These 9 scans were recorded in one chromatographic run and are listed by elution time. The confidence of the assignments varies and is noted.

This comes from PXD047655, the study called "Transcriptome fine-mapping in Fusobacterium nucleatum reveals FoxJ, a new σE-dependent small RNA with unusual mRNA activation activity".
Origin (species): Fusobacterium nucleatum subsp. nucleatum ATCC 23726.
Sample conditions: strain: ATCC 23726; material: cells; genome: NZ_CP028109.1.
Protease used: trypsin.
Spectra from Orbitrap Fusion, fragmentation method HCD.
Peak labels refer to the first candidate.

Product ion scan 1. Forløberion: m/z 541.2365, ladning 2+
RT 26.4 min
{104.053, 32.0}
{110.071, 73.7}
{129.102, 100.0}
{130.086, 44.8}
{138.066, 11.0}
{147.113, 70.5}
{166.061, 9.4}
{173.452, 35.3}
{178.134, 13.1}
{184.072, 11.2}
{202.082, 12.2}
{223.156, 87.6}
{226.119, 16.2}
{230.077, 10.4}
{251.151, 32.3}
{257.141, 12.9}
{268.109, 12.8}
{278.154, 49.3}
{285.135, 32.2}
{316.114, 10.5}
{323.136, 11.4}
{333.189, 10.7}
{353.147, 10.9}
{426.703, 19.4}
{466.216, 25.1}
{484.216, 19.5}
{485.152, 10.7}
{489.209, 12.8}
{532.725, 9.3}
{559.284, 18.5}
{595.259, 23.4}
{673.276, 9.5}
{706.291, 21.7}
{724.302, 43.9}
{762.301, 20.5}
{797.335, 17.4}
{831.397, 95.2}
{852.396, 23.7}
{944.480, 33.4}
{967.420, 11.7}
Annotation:
147.11: y1
278.15: y2
466.22: y4
595.26: y5
724.30: y6
852.40: y7
426.70: y7^2
967.42: y8
484.22: y8^2
230.08: b2
673.28: b6
129.10: y1-H2O
130.09: y1-NH3
706.29: y6-H2O
202.08: a2
532.73: precursor-NH3^2
316.11: internal EEG
104.05: imm M
Possible peptides:
1. NDKEEGMMK (0.99)
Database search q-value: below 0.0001
Taxon: Fusobacterium nucleatum
Measured neutral mass: 1080.458 Da
Residues whose order the peaks leave open: none

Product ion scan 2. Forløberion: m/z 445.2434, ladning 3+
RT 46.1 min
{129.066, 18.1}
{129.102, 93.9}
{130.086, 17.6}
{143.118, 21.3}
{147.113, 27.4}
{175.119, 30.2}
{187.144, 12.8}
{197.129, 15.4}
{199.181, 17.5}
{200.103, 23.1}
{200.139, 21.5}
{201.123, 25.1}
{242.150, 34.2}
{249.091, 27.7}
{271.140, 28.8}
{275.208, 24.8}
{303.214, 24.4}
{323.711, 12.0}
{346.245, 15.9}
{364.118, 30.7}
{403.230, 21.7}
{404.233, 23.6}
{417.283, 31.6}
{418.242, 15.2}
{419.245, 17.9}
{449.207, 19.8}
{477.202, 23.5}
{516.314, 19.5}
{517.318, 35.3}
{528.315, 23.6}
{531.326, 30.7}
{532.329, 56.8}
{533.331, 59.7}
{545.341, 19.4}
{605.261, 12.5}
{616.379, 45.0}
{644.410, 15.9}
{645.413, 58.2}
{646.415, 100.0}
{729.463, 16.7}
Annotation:
147.11: y1
275.21: y2
346.25: y3
417.28: y4
545.34: y5
616.38: y6
729.46: y7
249.09: b2
364.12: b3
477.20: b4
605.26: b5
129.10: y1-H2O
130.09: y1-NH3
528.32: y5-NH3
449.21: a4
271.14: internal AQA
Possible peptides:
1. M(ox)TDIQIAQAAKK (0.99)
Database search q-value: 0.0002
Taxon: Fusobacterium nucleatum
Measured neutral mass: 1332.708 Da
Residues whose order the peaks leave open: M1-T2

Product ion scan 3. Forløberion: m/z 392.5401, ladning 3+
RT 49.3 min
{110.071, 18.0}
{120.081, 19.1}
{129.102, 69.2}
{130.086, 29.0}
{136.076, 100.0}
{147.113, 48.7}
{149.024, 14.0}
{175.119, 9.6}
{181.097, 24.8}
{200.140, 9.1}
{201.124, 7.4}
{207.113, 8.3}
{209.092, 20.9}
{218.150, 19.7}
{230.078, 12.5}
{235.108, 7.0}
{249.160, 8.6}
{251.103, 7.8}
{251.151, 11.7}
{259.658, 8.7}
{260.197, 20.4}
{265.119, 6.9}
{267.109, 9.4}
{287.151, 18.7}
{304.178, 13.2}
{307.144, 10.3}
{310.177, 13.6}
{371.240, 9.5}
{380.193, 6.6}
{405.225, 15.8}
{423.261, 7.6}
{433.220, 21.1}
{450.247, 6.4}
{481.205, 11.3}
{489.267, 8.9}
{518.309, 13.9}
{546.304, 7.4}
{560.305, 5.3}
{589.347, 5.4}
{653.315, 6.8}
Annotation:
147.11: y1
218.15: y2
209.09: b2
129.10: y1-H2O
130.09: y1-NH3
200.14: y2-H2O
201.12: y2-NH3
181.10: a2
380.19: internal LHE
481.21: internal HEVD
110.07: imm H
Possible peptides:
1. (pyro)-QPGVLHEVDAK (0.90)
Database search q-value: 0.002
Taxon: Fusobacterium nucleatum
Measured neutral mass: 1174.598 Da
Residues whose order the peaks leave open: Q1-P2, G3-D9

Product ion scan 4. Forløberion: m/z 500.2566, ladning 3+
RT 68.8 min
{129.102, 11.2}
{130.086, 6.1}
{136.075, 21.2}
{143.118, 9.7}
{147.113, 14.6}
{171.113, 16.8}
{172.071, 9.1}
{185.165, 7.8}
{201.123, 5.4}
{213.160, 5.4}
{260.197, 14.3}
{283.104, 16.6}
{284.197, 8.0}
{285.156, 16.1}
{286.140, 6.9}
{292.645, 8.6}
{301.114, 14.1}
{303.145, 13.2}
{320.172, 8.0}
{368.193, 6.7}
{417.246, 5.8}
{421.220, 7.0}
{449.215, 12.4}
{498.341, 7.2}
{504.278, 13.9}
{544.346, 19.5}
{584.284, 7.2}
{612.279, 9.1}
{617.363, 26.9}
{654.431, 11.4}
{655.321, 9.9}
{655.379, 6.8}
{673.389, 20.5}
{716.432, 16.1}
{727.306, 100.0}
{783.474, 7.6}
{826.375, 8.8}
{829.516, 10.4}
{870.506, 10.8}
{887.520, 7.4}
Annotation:
147.11: y1
260.20: y2
544.35: y5
673.39: y6
320.17: b2
449.22: b3
612.28: b4
727.31: b5
826.38: b6
129.10: y1-H2O
130.09: y1-NH3
655.38: y6-H2O
303.15: b2-NH3
421.22: a3
584.28: a4
172.07: internal GN
283.10: internal EGN-H2O
285.16: internal GNL
286.14: internal VEG
301.11: internal EGN
136.08: imm Y
Possible peptides:
1. YREYDVEGNLLK (0.99)
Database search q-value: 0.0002
Taxon: Fusobacterium nucleatum
Measured neutral mass: 1497.748 Da
Residues whose order the peaks leave open: Y1-R2, G8-L10
Further peaks fit a co-eluting peptide: VALVLSGGGVK, 2+, precursor 500.31. Ions: b2 171.11, b3 284.20, y5 417.25, y6 504.28, y7 617.36, y8 716.43, y9 829.52

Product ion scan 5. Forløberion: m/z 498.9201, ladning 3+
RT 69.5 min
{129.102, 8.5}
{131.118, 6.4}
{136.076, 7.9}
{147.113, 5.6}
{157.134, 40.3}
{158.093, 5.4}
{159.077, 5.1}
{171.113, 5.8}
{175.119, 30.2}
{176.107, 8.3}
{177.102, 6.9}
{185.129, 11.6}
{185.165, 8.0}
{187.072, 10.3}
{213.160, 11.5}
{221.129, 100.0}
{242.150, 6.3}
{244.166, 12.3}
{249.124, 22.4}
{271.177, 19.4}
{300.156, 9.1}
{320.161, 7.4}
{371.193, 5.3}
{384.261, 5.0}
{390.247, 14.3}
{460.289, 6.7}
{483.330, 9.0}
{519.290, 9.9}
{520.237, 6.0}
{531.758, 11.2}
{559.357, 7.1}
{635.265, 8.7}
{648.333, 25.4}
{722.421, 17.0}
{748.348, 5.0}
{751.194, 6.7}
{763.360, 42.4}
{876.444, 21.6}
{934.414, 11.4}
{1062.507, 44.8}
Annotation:
147.11: y1
390.25: y3
519.29: y4
648.33: y5
763.36: y6
876.44: y7
1062.51: y9
531.76: y9^2
249.12: b2
320.16: b3
129.10: y1-H2O
221.13: a2
157.13: internal AI-CO
159.08: internal GE-CO
171.11: internal IG
185.13: internal AI
187.07: internal GE
242.15: internal AIG
300.16: internal IGE
371.19: internal AIGE
Possible peptides:
1. TFAIGEIDEESRK (0.99)
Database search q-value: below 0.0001
Taxon: Fusobacterium nucleatum
Measured neutral mass: 1493.738 Da
Residues whose order the peaks leave open: T1-F2, G5-E6, S11-R12

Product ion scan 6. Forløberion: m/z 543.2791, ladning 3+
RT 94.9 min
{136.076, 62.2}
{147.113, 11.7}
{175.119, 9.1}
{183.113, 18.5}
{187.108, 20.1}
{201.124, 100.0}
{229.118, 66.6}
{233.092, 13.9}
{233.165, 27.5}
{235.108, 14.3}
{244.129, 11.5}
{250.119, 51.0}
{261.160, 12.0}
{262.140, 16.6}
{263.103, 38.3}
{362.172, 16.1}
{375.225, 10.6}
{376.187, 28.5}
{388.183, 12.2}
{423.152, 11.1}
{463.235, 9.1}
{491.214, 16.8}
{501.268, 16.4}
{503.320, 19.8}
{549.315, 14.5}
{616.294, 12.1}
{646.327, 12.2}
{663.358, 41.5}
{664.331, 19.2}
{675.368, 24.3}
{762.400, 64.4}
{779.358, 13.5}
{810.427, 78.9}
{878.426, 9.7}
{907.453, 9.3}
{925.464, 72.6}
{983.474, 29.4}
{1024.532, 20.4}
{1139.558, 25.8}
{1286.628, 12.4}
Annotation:
147.11: y1
262.14: y2
375.23: y3
503.32: y4
675.37: y6
762.40: y7
925.46: y8
463.24: y8^2
1024.53: y9
1139.56: y10
1286.63: y11
229.12: b2
244.13: y2-H2O
907.45: y8-H2O
201.12: a2
233.17: internal IF-CO
235.11: internal FD-CO
261.16: internal IF
263.10: internal FD
362.17: internal FDV
376.19: internal DIF
388.18: internal SGDK
423.15: internal YSGD
491.21: internal DIFD
136.08: imm Y
Possible peptides:
1. IDIFDVYSGDKIDK (0.99)
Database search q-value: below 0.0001
Taxon: Fusobacterium nucleatum
Measured neutral mass: 1626.815 Da
Residues whose order the peaks leave open: I1-D2, G9-D10

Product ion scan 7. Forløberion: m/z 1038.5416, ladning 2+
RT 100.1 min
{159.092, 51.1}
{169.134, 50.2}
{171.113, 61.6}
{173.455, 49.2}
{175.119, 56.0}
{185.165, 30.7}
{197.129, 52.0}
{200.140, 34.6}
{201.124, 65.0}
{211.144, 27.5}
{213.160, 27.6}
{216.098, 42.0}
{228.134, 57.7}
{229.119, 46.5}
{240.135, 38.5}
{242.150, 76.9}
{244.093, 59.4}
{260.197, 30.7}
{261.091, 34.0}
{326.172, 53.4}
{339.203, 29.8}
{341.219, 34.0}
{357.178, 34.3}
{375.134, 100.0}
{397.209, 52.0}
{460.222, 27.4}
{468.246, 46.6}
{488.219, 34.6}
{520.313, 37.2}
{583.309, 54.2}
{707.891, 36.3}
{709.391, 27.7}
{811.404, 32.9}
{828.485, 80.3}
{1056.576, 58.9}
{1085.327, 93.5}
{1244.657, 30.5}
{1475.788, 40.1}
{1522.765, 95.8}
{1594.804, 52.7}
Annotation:
1475.79: y14
261.09: b2
375.13: b3
488.22: b4
460.22: a4
Possible peptides:
1. MENLIANDGVGEIAFLNKK (0.60)
Measured neutral mass: 2075.069 Da

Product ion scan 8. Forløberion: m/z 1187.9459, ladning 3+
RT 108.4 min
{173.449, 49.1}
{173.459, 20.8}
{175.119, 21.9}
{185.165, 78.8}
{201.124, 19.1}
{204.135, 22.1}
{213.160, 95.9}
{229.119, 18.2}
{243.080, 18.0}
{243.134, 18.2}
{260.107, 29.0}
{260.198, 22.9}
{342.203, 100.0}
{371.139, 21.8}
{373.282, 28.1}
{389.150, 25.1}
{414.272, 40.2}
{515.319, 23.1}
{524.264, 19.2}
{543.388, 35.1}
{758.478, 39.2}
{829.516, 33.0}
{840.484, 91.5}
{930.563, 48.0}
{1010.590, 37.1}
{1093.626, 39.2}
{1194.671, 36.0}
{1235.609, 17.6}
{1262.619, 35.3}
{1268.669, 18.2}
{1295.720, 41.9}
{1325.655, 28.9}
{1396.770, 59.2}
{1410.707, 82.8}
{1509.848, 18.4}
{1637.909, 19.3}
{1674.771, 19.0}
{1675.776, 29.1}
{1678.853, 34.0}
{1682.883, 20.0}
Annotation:
260.20: y2
373.28: y3
543.39: y5
758.48: y7
829.52: y8
930.56: y9
1093.63: y10
1194.67: y11
1295.72: y12
1396.77: y13
1509.85: y14
1637.91: y16
213.16: b2
342.20: b3
185.17: a2
201.12: internal TV
229.12: internal VE
243.13: internal LE
260.11: internal MQ
371.14: internal EMQ-H2O
389.15: internal EMQ
Possible peptides:
1. LVEMQSEGGAAGTVHGSLEAGALTTTYTASQGLLLK (0.85)
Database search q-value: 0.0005
Taxon: Fusobacterium nucleatum
Measured neutral mass: 3560.816 Da
Residues whose order the peaks leave open: L1-V2, M4-A20, G21-A22, S30-Q31, G32-L33, L35-K36

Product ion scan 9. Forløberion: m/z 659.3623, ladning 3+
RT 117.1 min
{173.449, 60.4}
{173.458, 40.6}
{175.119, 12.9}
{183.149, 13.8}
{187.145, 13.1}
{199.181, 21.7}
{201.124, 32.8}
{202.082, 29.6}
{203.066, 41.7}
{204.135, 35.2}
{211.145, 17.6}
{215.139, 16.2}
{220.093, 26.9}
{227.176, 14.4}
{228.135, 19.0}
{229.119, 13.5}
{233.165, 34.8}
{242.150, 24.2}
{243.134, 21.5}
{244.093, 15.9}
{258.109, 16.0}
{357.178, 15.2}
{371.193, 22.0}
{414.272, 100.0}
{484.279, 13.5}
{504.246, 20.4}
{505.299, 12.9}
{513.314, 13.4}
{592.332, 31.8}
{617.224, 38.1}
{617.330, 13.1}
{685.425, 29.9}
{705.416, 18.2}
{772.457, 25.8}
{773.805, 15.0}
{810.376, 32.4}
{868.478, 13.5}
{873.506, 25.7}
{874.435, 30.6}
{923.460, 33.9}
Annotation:
204.14: y2
414.27: y4
685.43: y7
772.46: y8
873.51: y9
202.08: b2
371.19: internal ELQ
484.28: internal LELQ
Possible peptides:
1. SNGTLELQLFTSGTLPIGK (0.90)
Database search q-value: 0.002
Taxon: Fusobacterium nucleatum
Measured neutral mass: 1975.065 Da
Residues whose order the peaks leave open: S1-N2, G3-F10, G13-L15, P16-I17, G18-K19